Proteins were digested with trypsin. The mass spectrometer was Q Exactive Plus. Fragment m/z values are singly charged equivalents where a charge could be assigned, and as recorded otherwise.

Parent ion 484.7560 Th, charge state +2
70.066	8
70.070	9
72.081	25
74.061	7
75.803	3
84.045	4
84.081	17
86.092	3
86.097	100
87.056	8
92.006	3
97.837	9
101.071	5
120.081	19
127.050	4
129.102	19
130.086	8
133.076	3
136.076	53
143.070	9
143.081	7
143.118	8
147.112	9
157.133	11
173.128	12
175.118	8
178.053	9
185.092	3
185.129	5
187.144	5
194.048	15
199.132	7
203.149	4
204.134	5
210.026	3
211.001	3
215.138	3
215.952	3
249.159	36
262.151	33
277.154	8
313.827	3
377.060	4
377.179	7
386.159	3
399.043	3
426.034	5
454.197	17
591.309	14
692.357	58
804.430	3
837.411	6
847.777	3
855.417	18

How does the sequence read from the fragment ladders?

Since the precursor at m/z 484.7560 has charge 2+, its neutral mass is 967.497 Da.

Here is the y series, read from the C-terminus and starting from water plus a proton (19.018):
y1 175.118: +156.100 = R
y2 262.151: +87.033 = S
y3 377.179: +115.028 = D
y5 591.309: +214.130 = a gap consistent with L/I + T
y6 692.357: +101.048 = T
y7 855.417: +163.060 = Y
Delta mass, final y ion to intact peptide (MH+): 113.09 = L/I

Sequence with mass gaps: LYT{214.130}DSR. Each L may be isoleucine.

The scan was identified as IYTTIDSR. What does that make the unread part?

TI weighs 214.132, for the gap of 214.130.
Calculated mass 967.497 Da; observed 967.497 Da.

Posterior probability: 99%
Fragment annotation: 74.061: T immonium | 86.097: L/I immonium | 136.076: Y immonium | 175.118: y1 | 187.144: int TI-CO | 215.138: int TI | 249.159: a2 | 262.151: y2 | 277.154: b2 | 377.179: y3 | 591.309: y5 | 692.357: y6 | 837.411: y7-H2O | 855.417: y7